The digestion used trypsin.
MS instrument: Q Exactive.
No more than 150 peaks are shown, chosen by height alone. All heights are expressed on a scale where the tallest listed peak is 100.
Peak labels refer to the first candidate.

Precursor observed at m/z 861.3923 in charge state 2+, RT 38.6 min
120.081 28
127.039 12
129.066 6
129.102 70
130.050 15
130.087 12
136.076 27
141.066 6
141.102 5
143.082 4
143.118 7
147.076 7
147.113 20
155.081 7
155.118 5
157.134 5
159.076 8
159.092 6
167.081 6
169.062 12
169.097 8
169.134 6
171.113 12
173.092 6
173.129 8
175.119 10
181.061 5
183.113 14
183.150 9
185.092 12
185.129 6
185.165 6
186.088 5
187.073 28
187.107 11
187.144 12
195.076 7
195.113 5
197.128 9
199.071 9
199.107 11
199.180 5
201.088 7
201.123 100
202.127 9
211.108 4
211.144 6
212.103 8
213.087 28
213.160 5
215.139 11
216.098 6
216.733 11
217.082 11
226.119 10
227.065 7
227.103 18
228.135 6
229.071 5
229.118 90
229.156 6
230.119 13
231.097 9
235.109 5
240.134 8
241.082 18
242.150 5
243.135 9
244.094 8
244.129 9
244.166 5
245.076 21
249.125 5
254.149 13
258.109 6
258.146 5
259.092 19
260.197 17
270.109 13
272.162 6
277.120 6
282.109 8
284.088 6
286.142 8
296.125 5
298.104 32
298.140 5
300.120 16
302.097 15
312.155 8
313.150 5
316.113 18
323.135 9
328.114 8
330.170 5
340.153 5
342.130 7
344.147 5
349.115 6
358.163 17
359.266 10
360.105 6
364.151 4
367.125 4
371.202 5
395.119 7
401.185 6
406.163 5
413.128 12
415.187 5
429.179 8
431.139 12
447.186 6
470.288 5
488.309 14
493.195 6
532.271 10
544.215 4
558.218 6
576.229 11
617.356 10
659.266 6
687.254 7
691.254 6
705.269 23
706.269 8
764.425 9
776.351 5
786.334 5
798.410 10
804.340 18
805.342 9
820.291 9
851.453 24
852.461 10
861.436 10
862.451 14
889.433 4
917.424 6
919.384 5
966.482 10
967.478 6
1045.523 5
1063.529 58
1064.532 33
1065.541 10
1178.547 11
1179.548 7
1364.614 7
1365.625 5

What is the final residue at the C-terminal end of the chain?
Lysine, symbol K.

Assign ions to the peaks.
y1 147.113; y2 260.197; y3 359.266; y4 488.309; y5 617.356; y6 764.425; y7 851.453; y8 966.482; y9 1063.529; y9++ 532.271; y10 1178.547; y12 1364.614; b2 229.118; b3 358.163; b4 415.187; b5 544.215; y1-H2O 129.102; y1-NH3 130.087; y9-H2O 1045.523; b2-H2O 211.108; b3-H2O 340.153; a2 201.123; a3 330.170; int(PDS-H2O) 282.109; int(GED-H2O) 284.088; int(EEG-H2O) 298.104; int(PDS) 300.120; int(GED) 302.097; int(EEG) 316.113; int(DPD) 328.114; int(EDP) 342.130; int(SFE) 364.151; int(FEE) 406.163; int(EGED) 431.139; int(PDSF) 447.186; int(SFEE) 493.195; int(PDSFE) 576.229; int(PDSFEE) 705.269; Imm-F 120.081; a2 13C 202.127; b2 13C 230.119; int(PDSFEE) 13C 706.269; y7 13C 852.461; y8 13C 967.478; y9 13C 1064.532; y9 13C2 1065.541; y10 13C 1179.548; y12 13C 1365.625

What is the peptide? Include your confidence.
- VEEGEDPDSFEEVLK (high, 99%)